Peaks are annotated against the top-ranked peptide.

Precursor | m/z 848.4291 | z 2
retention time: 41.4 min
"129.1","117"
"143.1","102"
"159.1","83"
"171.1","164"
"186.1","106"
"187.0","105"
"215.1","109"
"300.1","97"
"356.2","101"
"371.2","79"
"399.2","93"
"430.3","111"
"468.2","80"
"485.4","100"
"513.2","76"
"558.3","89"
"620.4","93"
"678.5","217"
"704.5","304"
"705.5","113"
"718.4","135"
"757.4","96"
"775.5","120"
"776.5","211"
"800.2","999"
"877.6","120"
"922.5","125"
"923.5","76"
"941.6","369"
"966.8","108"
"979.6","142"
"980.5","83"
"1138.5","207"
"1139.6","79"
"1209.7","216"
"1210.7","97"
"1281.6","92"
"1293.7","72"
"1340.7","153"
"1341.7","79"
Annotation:
m/z 129.1: y1-H2O
m/z 143.1: a2
m/z 171.1: b2
m/z 356.2: b4
m/z 558.3: b6
m/z 704.5: y6
m/z 705.5: y6 13C
m/z 757.4: b8-NH3 or y7-H2O
m/z 775.5: y7
m/z 922.5: y8
m/z 923.5: y8 13C
m/z 1138.5: y10
m/z 1139.6: y10 13C
m/z 1209.7: y11
m/z 1210.7: y11 13C
m/z 1293.7: b13
m/z 1340.7: y12
m/z 1341.7: y12 13C
Top candidate: AVGQMATDFAPGFQKK
How sure: 99%
Competing matches: none close
Calculated monoisotopic mass: 1694.8450 Da | Error: -0.8 ppm | Protein: Importin-5 (IPO5, O00410) | Organism: Homo sapiens | Neutral mass: 1694.844 Da | Termini: one end was not made by the enzyme | Residues whose order the peaks leave open: A1-V2, G3-Q4, T7-D8, P11-F13, Q14-K16

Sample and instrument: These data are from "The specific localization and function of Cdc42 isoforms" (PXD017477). The specimen is from Homo sapiens. Recorded for this sample: strain: HEK; material: cell lysate; extract: GFP-Trap immunoprecipitation, on-bead trypsin/LysC digest; time: 2 days after transfection. Cleavage enzyme: trypsin. Recorded with HCD fragmentation (instrument: Orbitrap Fusion). The fragment scans are low resolution (about ±0.5 m/z).